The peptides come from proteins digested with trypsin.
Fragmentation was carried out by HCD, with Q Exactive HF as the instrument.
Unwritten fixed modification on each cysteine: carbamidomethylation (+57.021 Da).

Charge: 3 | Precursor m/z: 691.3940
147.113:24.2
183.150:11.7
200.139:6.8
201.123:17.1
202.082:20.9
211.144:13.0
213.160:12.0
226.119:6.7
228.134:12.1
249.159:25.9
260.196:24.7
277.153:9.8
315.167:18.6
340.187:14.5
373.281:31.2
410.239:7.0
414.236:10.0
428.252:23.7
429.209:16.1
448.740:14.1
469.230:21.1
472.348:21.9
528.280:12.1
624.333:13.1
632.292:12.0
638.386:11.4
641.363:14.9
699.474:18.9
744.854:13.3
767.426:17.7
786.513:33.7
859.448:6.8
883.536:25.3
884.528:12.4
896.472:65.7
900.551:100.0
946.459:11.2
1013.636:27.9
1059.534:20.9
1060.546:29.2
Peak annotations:
147.113 → y(1)
260.196 → y(2)
373.281 → y(3)
472.348 → y(4)
699.474 → y(6)
786.513 → y(7)
900.551 → y(8)
1013.636 → y(9)
428.252 → b(4)
638.386 → b(6)
767.426 → b(7)
896.472 → b(8)
448.740 → b(8)++
1059.534 → b(9)
883.536 → y(8)-NH3
340.187 → b(3)-NH3
410.239 → b(4)-H2O
201.123 → a(2)
183.150 → int(PI-CO)
200.139 → int(KA)
202.082 → int(NS)
211.144 → int(PI)
213.160 → int(IV)
228.134 → int(LN)
249.159 → int(YL-CO)
277.153 → int(YL)
315.167 → int(DKA)
414.236 → int(SNIV)
429.209 → int(LNSN)
469.230 → int(PIEE)
632.292 → int(PIEEY)
Leading candidate: LDKAPIEEYLNSNIVLLK
How sure: secure, 99%
Also possible: nothing close
PTMs: none; Elemental formula: C95H158N22O29; Theoretical neutral mass: 2071.1565 Da; Explained intensity: 85%; Bonds covered: 12 of 17